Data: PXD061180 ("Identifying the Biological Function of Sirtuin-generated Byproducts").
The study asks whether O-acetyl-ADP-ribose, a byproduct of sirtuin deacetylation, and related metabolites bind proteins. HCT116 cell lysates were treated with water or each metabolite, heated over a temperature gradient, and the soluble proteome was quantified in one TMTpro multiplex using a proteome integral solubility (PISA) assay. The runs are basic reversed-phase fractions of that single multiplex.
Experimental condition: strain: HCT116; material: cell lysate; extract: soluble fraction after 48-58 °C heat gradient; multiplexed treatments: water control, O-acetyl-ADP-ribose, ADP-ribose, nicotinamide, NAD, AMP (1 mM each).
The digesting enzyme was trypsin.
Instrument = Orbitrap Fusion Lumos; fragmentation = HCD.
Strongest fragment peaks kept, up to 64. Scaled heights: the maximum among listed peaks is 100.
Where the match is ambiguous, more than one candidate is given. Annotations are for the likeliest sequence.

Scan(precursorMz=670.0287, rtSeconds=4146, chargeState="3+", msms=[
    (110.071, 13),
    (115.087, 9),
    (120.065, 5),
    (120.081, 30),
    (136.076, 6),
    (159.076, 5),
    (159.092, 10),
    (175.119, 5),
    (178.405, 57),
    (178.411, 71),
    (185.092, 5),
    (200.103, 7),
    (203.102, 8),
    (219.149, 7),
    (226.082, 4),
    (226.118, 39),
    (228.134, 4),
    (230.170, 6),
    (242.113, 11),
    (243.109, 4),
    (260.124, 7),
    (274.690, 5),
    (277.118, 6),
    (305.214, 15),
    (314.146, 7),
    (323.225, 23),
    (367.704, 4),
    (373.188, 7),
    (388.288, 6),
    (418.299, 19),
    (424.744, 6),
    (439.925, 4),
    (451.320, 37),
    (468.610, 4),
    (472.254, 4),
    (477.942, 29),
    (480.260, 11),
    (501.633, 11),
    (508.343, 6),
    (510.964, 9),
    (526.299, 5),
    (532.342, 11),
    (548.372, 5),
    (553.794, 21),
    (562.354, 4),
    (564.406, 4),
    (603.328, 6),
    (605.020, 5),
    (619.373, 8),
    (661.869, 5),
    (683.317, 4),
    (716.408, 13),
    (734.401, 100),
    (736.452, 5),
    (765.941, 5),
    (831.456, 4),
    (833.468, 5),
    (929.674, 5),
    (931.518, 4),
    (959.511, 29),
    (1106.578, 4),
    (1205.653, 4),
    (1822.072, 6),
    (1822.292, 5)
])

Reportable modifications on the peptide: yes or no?
Yes; a TMTpro tag on the N-terminus.

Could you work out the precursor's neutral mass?
2007.064 Da, i.e. (m/z − 1.00728) × 3.

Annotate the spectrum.
- 120.065: y1
- 418.299: b1
- 532.342: b2
- 619.373: b3
- 734.401: b4
- 831.456: b5
- 959.511: b6
- 1106.578: b7
- 1205.653: b8
- 203.102: y2-H2O
- 260.124: y3-H2O
- 931.518: a6
- 314.146: internal-AQN
- 373.188: internal-PQF
- 472.254: internal-PQFV
- 120.081: Imm-F
- 305.214: cleaved tag

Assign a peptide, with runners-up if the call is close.
  (tmtpro)-LNSDPQFVLAQNVGTT - 99%

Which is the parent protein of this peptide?
Bleomycin hydrolase (BLMH, Q13867), residues 18 to 33.

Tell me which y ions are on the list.
y1.

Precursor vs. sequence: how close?
The m/z should be 670.0272 in theory, so the error is +2.2 ppm.